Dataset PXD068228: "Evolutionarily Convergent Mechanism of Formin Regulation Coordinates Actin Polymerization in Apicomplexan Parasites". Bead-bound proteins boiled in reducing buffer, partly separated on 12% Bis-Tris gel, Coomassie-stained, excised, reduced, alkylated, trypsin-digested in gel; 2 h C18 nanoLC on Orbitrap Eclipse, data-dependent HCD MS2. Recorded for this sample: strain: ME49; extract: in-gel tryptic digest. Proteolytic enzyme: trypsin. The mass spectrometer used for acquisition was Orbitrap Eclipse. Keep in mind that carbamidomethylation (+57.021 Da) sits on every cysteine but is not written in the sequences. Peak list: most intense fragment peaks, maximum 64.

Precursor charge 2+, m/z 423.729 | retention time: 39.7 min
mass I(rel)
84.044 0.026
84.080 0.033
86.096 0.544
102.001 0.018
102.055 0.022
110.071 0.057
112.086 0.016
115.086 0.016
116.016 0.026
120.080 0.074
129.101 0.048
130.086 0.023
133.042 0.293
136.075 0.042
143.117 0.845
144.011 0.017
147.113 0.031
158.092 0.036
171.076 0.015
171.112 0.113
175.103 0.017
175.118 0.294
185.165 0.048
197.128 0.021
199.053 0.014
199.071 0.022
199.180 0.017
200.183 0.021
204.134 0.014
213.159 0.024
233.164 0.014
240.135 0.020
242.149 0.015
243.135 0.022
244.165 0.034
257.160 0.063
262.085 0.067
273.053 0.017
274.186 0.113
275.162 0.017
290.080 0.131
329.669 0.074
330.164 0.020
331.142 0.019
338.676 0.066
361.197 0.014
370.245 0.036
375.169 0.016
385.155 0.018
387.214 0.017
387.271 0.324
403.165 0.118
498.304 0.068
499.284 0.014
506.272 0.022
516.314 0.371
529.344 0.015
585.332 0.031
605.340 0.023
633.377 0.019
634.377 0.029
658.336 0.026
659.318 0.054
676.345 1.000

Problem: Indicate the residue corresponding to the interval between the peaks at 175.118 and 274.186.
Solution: For a gap of 99.068, the match is valine (V), with residue mass 99.068.

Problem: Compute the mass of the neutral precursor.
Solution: 845.443 Da, i.e. (m/z − 1.00728) × 2.

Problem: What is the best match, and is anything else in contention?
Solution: GLCELVR
Confidence in the match: confident

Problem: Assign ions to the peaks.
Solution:
ion	m/z
y5	676.345
a2	143.117
imm. L/I	86.096
y4	516.314
y3	387.271
y1	175.118
imm. C(cam)	133.042
CE internal	290.080
LCE internal	403.165
y2	274.186
b2	171.112
y5-H2O++	329.669
y4-H2O	498.304
CE-CO internal	262.085
y5++	338.676
y2-NH3	257.160
y5-NH3	659.318
LV-CO internal	185.165
y1-NH3	158.092
y3-NH3	370.245
y5-H2O	658.336
imm. E-H2O	84.044
LV internal	213.159
EL internal	243.135
imm. E	102.055
y5-NH3++	330.164
b3	331.142
LCE-H2O internal	385.155
imm. R-NH3	112.086
y4-NH3	499.284

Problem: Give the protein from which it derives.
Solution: Trichohyalin (TGME49_225200, S8EXC3), residues 460 to 466.

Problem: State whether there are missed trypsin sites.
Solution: Missed cleavages: none.

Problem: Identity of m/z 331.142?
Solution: The ion b3 gives the peak at m/z 331.142; it corresponds to the first 3 residues (GLC), charge 1+.

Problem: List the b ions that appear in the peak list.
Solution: b2 and b3.